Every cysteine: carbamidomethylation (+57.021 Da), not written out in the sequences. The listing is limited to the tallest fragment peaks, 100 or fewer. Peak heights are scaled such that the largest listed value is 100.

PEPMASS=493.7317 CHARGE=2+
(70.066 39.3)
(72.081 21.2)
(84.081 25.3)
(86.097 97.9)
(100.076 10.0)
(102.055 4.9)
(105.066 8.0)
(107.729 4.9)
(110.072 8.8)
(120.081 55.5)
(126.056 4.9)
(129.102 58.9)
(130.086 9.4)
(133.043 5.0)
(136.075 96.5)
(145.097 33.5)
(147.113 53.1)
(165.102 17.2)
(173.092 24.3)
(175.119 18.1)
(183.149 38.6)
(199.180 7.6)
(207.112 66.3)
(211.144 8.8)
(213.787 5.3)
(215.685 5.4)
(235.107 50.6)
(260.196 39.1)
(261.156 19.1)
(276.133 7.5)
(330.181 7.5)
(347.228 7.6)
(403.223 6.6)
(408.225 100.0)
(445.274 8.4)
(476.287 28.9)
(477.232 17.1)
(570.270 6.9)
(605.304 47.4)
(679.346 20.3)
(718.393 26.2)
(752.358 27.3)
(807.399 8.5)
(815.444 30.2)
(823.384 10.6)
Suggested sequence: YAFQTDNK
Estimated probability: 99%
Calculated monoisotopic mass: 985.4505 Da | Mass error: -1.7 ppm | Explained intensity: 41% | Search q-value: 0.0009 | Protein: Alanine--glyoxylate aminotransferase (103316660, A0A7M7M6E8) | Measured neutral mass: 985.449 Da | Residues the ladder does not order: F3-Q4, T5-D6
Peak annotations:
m/z 136.08: imm(Y)
m/z 207.11: a2+
m/z 129.10: y1-H2O+
m/z 120.08: imm(F)
m/z 147.11: y1+
m/z 235.11: b2+
m/z 752.36: y6+
m/z 84.08: imm(K-NH3)
m/z 261.16: y2+
m/z 477.23: y4+
m/z 823.38: y7+
m/z 130.09: y1-NH3+

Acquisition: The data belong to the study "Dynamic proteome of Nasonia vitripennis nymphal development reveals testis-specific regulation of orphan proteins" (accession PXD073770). The sample material stems from Nasonia vitripennis. Proteolysis was carried out with trypsin. The mass spectrometer was Q Exactive HF.